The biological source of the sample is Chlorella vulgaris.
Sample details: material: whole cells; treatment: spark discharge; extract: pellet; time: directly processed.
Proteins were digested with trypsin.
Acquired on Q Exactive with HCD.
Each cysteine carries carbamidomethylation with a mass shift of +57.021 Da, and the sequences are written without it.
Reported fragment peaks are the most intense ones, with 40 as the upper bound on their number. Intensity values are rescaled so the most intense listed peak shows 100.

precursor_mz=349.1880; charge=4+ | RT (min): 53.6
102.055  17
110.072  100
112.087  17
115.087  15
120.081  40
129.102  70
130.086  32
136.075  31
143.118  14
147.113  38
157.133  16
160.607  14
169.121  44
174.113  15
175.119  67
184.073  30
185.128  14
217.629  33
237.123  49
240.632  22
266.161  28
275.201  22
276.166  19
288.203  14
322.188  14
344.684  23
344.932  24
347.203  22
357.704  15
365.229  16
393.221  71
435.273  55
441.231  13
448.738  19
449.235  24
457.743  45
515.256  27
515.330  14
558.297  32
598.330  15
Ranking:
* HKVDEARPNATR - 0.99
Calculated mass: 1392.7222 Da; Precursor mass error: +0.5 ppm; Explained intensity: 49%; Bonds covered: 9 of 11; Protein match: Antifreeze protein (hiC12, Q9SLP7); Protein positions: 93-104; Observed mass: 1392.723 Da; Stretches of unproven order: H1-K2, P8-N9
Fragment ions: imm(E) (102.06); imm(H) (110.07); imm(R-NH3) (112.09); b(3)-H2O²⁺ (174.11); y(1) (175.12); b(4)²⁺ (240.63); b(2) (266.16); y(2) (276.17); precursor-H2O⁴⁺ (344.68); precursor-NH3⁴⁺ (344.93); y(3) (347.20); y(6)²⁺ (357.70); b(3) (365.23); y(7)²⁺ (393.22); y(8)-H2O²⁺ (448.74); y(8)²⁺ (457.74); y(9)²⁺ (515.26); y(5) (558.30)